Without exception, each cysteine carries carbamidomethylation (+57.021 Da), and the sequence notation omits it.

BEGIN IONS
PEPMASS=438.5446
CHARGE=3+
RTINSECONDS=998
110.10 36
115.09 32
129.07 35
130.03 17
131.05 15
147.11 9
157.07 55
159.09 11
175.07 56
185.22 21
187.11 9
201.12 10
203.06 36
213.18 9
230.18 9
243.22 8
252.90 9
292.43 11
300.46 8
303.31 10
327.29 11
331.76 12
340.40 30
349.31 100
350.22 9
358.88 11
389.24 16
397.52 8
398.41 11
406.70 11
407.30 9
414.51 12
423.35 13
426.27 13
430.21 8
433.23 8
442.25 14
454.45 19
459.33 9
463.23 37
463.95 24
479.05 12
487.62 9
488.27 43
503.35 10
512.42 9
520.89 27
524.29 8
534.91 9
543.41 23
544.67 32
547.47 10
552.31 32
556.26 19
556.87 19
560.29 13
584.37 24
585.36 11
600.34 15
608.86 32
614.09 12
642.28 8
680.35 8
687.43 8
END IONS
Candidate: SDADIDHTAGRR [very high]
Mods: none
Molecular formula: C51H84N20O21
Cleavages seen: 9 of 11
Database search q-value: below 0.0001
Protein: DnaJ homolog subfamily C member 15 (Dnajc15, Q78YY6)
Taxon: Mus musculus
Neutral mass: 1312.612 Da
Order not fixed by the main ion series: A9-R11
Peak annotations: {"110.10": "imm. H", "157.07": "y1-H2O", "175.07": "y1", "203.06": "b2", "349.31": "y6(2+)", "389.24": "b4", "406.70": "y7(2+)", "442.25": "y4-NH3", "459.33": "y4", "463.23": "y8(2+)", "520.89": "y9(2+)", "556.26": "y10(2+)", "560.29": "y5", "614.09": "y11(2+)", "680.35": "y6-NH3"}

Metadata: Sample organism: Mus musculus. Enzyme: trypsin. MS2 resolution: low (0.5 m/z tolerance).